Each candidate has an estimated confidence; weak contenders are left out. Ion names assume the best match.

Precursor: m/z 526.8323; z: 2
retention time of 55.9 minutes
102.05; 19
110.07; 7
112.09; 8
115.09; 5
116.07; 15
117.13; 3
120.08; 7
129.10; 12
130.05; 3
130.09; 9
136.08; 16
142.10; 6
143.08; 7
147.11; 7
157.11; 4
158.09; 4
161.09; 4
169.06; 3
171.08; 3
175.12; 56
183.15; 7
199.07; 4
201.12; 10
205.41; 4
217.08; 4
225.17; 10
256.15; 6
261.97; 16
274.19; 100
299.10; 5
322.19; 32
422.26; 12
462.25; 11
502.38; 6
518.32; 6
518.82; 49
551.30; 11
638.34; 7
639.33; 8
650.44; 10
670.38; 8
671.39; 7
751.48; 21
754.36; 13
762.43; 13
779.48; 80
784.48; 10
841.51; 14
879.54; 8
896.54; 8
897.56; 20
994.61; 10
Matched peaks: 102.05: Imm-E, 112.09: Imm-R-NH3, 157.11: y(1)-H2O, 158.09: y(1)-NH3, 175.12: y(1), 274.19: y(2), 518.32: precursor-NH3^2+, 650.44: b(6), 670.38: y(6), 779.48: b(7), 879.54: y(8)-NH3, 896.54: y(8)
Best match: RIIGPIEVR
Match probability: 98%
Other candidates: none
PTMs: none
Monoisotopic mass: 1051.6502 Da
Precursor error: -0.2 ppm
Share of listed intensity explained: 43%
Order taken from the database: G4-I6

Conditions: Derived from Drosophila melanogaster. Sperm in LDS buffer with reducing agent, 1D SDS-PAGE, in-gel trypsin digestion; nano C18 EASY-spray column, 120 min acetonitrile gradient; Q Exactive, data-dependent Top 20 MS/MS. Recorded for this sample: strain: w1118; material: sperm from seminal vesicles; time: 7 days old; medium: cornmeal medium. Proteolysis was carried out with trypsin. The instrument used was Q Exactive.